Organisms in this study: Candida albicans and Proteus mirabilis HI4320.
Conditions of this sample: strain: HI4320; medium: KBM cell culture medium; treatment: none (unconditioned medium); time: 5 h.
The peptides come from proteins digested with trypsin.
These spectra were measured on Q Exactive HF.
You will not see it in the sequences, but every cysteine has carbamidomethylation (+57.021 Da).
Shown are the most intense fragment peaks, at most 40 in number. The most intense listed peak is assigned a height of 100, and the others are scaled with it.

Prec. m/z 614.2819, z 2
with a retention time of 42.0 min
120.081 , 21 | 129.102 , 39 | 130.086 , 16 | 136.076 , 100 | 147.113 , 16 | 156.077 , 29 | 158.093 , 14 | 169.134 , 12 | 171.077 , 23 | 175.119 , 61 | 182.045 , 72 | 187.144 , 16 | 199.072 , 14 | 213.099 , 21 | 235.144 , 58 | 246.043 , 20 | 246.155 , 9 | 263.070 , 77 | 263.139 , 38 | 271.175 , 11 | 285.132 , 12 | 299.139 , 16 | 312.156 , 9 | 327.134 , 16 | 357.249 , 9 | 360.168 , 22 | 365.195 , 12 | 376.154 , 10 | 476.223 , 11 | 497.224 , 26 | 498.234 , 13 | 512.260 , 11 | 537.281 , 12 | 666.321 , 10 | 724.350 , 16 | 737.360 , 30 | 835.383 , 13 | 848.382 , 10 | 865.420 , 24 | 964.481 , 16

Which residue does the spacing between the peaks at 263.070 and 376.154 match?
The two peaks differ by 113.084; this matches leucine or isoleucine (L/I), residue mass 113.084.

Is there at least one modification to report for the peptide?
Yes; oxidation on M2.

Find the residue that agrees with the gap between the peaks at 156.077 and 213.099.
A gap of 57.022 fits glycine (G), residue mass 57.021.

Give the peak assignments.
y1 (156.077); y2 (213.099); y3 (360.168); y4 (497.224); y7 (724.350); b2 (263.070); b3 (376.154); y8-NH3 (835.383); b2-CH4SO (199.072); b3-CH4SO (312.156); int(AGVH) (365.195); imm F (120.081)

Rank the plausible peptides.
#1 DM(ox)LQAGVHFGH, 99%

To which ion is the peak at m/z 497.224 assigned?
The identity of the m/z 497.224 peak is y4: the last 4 residues (HFGH), charge 1+.

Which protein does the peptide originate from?
Small ribosomal subunit protein uS2 (rpsB, B4F2D3, Proteus mirabilis), residues 8 to 18.

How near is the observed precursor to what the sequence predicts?
Compared with the calculated m/z (614.2824), the error amounts to -0.8 ppm.